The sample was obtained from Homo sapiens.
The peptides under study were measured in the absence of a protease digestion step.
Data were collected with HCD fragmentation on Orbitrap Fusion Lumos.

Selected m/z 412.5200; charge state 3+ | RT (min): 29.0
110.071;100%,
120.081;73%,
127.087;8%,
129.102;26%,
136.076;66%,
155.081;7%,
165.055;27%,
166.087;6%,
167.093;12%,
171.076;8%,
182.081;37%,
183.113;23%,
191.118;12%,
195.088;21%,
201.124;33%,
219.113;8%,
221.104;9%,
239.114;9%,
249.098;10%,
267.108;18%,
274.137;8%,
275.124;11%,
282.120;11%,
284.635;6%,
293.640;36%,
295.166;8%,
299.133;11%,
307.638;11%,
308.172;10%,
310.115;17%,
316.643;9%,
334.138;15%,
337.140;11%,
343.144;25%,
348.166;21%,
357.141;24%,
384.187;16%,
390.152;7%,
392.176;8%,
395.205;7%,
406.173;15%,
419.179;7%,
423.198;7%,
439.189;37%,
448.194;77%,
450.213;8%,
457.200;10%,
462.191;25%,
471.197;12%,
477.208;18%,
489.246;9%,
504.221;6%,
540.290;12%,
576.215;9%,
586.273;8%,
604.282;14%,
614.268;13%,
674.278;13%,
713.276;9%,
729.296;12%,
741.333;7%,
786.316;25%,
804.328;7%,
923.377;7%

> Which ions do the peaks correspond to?
110.07 [immonium H], 136.08 [immonium Y], 182.08 [y1], 201.12 [a2], 462.19 [b8-H2O 2+], 786.32 [b7-H2O], 348.17 [b3-H2O], 195.09 [internal-GH], 267.11 [internal-HE], 477.21 [b4-H2O], 310.12 [internal-HDG], 614.27 [b5-H2O], 729.30 [b6-H2O], 167.09 [internal-GH-CO], 471.20 [b8 2+], 307.64 [b5-H2O 2+], 308.17 [internal-GHL], 249.10 [internal-HE-H2O], 316.64 [b5 2+], 239.11 [internal-HE-CO], 489.25 [y4], 295.17 [y2], 804.33 [b7], 923.38 [b8-H2O], 741.33 [y6], 423.20 [internal-DGHL], 504.22 [y8 2+]

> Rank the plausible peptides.
EVHEHDGHLY
Confidence in the match: almost certain

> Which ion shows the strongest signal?
The signal at m/z 110.071 corresponds to immonium H, namely the immonium ion of histidine.